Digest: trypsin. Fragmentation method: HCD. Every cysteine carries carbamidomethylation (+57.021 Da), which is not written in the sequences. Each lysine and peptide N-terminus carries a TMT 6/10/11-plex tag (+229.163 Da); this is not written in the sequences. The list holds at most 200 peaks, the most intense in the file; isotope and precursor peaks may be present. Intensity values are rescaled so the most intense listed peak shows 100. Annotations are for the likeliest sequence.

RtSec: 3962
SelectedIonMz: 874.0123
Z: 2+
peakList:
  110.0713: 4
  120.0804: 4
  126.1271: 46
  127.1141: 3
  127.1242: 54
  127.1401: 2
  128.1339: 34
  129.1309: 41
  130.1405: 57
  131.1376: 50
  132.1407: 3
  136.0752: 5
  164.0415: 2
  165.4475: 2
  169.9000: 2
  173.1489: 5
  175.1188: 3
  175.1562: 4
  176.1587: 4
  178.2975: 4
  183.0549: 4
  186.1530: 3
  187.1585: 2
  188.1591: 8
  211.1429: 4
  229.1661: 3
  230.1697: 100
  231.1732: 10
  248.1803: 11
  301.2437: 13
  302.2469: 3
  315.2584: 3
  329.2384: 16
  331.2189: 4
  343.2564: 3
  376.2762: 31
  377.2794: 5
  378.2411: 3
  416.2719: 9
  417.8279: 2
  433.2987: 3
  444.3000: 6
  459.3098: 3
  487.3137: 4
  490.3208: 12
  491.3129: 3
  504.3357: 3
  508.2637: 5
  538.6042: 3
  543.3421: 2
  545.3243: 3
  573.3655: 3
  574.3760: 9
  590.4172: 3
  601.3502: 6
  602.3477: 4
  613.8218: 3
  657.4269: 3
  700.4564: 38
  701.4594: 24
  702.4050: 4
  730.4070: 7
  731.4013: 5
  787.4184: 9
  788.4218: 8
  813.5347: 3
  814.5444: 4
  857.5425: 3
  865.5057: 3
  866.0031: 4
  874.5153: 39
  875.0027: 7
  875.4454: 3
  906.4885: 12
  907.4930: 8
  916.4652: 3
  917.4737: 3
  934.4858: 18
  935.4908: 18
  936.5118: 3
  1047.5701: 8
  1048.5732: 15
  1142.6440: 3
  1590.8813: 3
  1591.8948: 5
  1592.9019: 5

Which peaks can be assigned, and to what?
376.2762	y1 +K
490.3208	y2 +N
700.4564	y4 +PI
813.5347	y5 +I
329.2384	b1 +V
416.2719	b2 +S
487.3137	b3 +A
601.3502	b4 +N
787.4184	b6 +EG
934.4858	b7 +F
1047.5701	b8 +I
916.4652	b7-H2O
301.2437	a1
459.3098	a3
906.4885	a7
865.5057	precursor-NH3²⁺
120.0804	immonium F
230.1697	cleaved tag
126.1271	tag reporter
127.1242	tag reporter
128.1339	tag reporter
129.1309	tag reporter
130.1405	tag reporter
131.1376	tag reporter
132.1407	tag reporter isotope
231.1732	cleaved tag isotope
302.2469	a1 isotope
377.2794	y1 isotope
701.4594	y4 isotope
788.4218	b6 isotope
866.0031	precursor-NH3²⁺ isotope
907.4930	a7 isotope
917.4737	b7-H2O isotope
935.4908	b7 isotope

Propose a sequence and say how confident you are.
VSANEGFIPINK (near certain, 99%)